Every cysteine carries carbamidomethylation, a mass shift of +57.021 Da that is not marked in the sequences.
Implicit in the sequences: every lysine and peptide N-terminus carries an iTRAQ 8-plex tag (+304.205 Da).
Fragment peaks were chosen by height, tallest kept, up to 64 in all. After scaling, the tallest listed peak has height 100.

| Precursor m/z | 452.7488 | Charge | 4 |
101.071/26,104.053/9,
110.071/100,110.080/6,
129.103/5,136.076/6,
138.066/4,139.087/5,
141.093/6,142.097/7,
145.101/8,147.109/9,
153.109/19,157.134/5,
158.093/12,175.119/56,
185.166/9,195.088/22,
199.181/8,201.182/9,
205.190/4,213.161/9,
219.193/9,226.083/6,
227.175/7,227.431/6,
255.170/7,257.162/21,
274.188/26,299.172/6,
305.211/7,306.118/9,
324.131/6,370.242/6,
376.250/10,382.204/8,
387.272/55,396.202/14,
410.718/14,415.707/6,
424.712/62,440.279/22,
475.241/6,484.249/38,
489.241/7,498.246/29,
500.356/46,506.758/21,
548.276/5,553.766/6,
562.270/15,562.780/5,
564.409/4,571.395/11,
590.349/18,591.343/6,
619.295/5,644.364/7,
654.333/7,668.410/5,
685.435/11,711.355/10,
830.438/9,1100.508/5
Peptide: HGEYGFQNALIVR, confident, 99%
Modifications: only the fixed ones; Molecular formula: C75[13C]7H126N23[15N]O22; Theoretical neutral mass: 1806.9684 Da; Bonds covered: 9 of 12; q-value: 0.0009; Residues the ladder does not order: H1-Y4
What each peak is:
101.071/26 <immonium Q>,104.053/9 <?>,
110.071/100 <immonium H>,110.080/6 <?>,
129.103/5 <?>,136.076/6 <immonium Y>,
138.066/4 <?>,139.087/5 <?>,
141.093/6 <?>,142.097/7 <?>,
145.101/8 <?>,147.109/9 <?>,
153.109/19 <?>,157.134/5 <?>,
158.093/12 <y1-NH3>,175.119/56 <y1>,
185.166/9 <int. IV-CO>,195.088/22 <?>,
199.181/8 <int. LI-CO>,201.182/9 <?>,
205.190/4 <?>,213.161/9 <int. IV>,
219.193/9 <?>,226.083/6 <?>,
227.175/7 <int. LI>,227.431/6 <?>,
255.170/7 <?>,257.162/21 <y2-NH3>,
274.188/26 <y2>,299.172/6 <int. NAL>,
305.211/7 <intact tag>,306.118/9 <?>,
324.131/6 <?>,370.242/6 <y3-NH3>,
376.250/10 <?>,382.204/8 <?>,
387.272/55 <y3>,396.202/14 <b4++>,
410.718/14 <?>,415.707/6 <b5-H2O++>,
424.712/62 <b5++>,440.279/22 <?>,
475.241/6 <?>,484.249/38 <?>,
489.241/7 <b6-H2O++>,498.246/29 <b6++>,
500.356/46 <y4>,506.758/21 <?>,
548.276/5 <?>,553.766/6 <b7-NH3++>,
562.270/15 <b7++>,562.780/5 <?>,
564.409/4 <?>,571.395/11 <y5>,
590.349/18 <?>,591.343/6 <?>,
619.295/5 <b8++>,644.364/7 <?>,
654.333/7 <?>,668.410/5 <y6-NH3>,
685.435/11 <y6>,711.355/10 <b10++>,
830.438/9 <?>,1100.508/5 <?>

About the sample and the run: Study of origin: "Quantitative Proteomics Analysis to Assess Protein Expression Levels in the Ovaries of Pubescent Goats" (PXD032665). Taxonomy: Capra hircus. The sample: strain: Anhui white goat; material: ovary; itraq mix: prepubertal and pubertal ovaries. Proteolytic enzyme: trypsin. The peptides were measured on Q Exactive HF.